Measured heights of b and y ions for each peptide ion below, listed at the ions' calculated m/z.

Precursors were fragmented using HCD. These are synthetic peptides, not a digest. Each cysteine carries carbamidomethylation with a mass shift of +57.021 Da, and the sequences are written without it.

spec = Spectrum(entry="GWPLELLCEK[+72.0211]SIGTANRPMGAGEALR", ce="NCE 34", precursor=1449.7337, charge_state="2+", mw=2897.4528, mz_array=np.array([175.119, 244.108, 341.161, 359.240, 545.304, 583.287, 673.363, 696.372, 900.973, 901.456, 1098.529, 1498.761]), intensity_array=np.array([61, 25, 9, 34, 15, 15, 18, 11, 37, 100, 12, 98]), ann=["y1", "b2", "b3", "y3", "y5", "b5", "y7", "b6", "y17²⁺", "y9", "b9", "b12"])

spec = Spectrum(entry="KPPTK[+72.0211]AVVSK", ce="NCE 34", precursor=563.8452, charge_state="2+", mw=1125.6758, mz_array=np.array([147.113, 226.155, 234.145, 312.689, 333.213, 348.208, 397.742, 432.282, 451.271, 490.792, 499.798, 503.319, 624.372, 695.409, 703.435, 794.477, 804.483, 893.545, 901.535, 980.578, 998.588]), intensity_array=np.array([15, 13, 29, 1, 7, 2, 1, 2, 16, 6, 100, 4, 2, 7, 3, 15, 6, 16, 62, 6, 35]), ann=["y1", "b2", "y2", "b5²⁺", "y3", "b6²⁺", "b7²⁺", "y4", "y8²⁺", "b9²⁺", "y9²⁺", "y5", "b5", "b6", "y6", "b7", "y7", "b8", "y8", "b9", "y9"])

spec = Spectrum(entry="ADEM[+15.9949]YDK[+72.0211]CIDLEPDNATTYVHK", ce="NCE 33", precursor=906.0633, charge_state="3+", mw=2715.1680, mz_array=np.array([147.113, 187.071, 284.172, 316.114, 383.240, 463.149, 546.303, 573.283, 647.351, 741.240, 748.399, 819.436, 933.479, 941.356, 1045.989, 1048.506, 1145.559, 1502.712]), intensity_array=np.array([17, 15, 35, 15, 7, 24, 17, 29, 11, 10, 25, 15, 24, 26, 7, 22, 100, 10]), ann=["y1", "b2", "y2", "b3", "y3", "b4", "y4", "y10²⁺", "y5", "b6", "y6", "y7", "y8", "b7", "y17²⁺", "y9", "y10", "y13"])

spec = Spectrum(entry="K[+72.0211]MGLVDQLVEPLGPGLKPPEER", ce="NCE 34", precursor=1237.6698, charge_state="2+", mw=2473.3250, mz_array=np.array([175.119, 304.162, 332.164, 389.185, 502.269, 530.257, 601.338, 627.310, 645.364, 755.405, 1022.563, 1056.576, 1079.584, 1289.721, 1418.764, 1517.832, 1630.916]), intensity_array=np.array([26, 17, 13, 36, 15, 8, 6, 100, 7, 14, 15, 6, 22, 65, 14, 14, 6]), ann=["y1", "y2", "b2", "b3", "b4", "y4", "b5", "y5", "y12²⁺", "y6", "y9", "b9", "y10", "y12", "y13", "y14", "y15"])

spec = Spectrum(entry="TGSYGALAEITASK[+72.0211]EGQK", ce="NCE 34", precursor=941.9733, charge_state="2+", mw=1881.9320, mz_array=np.array([147.113, 159.076, 246.108, 275.171, 332.193, 461.235, 537.230, 650.314, 661.352, 748.384, 819.421, 819.423, 850.394, 920.468, 1033.552, 1162.595, 1233.632, 1346.716, 1417.753, 1474.775]), intensity_array=np.array([19, 22, 29, 6, 45, 45, 18, 8, 33, 62, 43, 43, 13, 100, 61, 72, 98, 56, 11, 32]), ann=["y1", "b2", "b3", "y2", "y3", "y4", "b6", "b7", "y5", "y6", "y7", "y15²⁺", "b9", "y8", "y9", "y10", "y11", "y12", "y13", "y14"])

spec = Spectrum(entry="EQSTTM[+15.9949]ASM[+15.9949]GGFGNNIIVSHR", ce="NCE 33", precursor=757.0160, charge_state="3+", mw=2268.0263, mz_array=np.array([175.119, 258.108, 312.178, 345.140, 399.210, 498.278, 611.362, 635.836, 709.354, 724.446, 752.870, 788.388, 838.489, 861.906, 912.430, 952.532, 1006.470, 1009.554, 1156.622, 1213.644, 1270.665, 1417.700, 1575.770]), intensity_array=np.array([53, 24, 14, 10, 78, 71, 100, 8, 7, 21, 16, 8, 24, 7, 9, 14, 7, 39, 11, 7, 35, 7, 6]), ann=["y1", "b2", "y2", "b3", "y3", "y4", "y5", "y12²⁺", "y13²⁺", "y6", "y14²⁺", "y15²⁺", "y7", "y16²⁺", "y17²⁺", "y8", "y19²⁺", "y9", "y10", "y11", "y12", "y13", "y15"])

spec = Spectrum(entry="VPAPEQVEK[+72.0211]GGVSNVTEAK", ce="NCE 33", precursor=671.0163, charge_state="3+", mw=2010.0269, mz_array=np.array([147.113, 197.128, 218.150, 268.166, 347.193, 365.218, 424.230, 547.309, 847.452]), intensity_array=np.array([32, 44, 24, 11, 21, 9, 7, 100, 5]), ann=["y1", "b2", "y2", "b3", "y3", "b4", "y8²⁺", "y5", "y8"])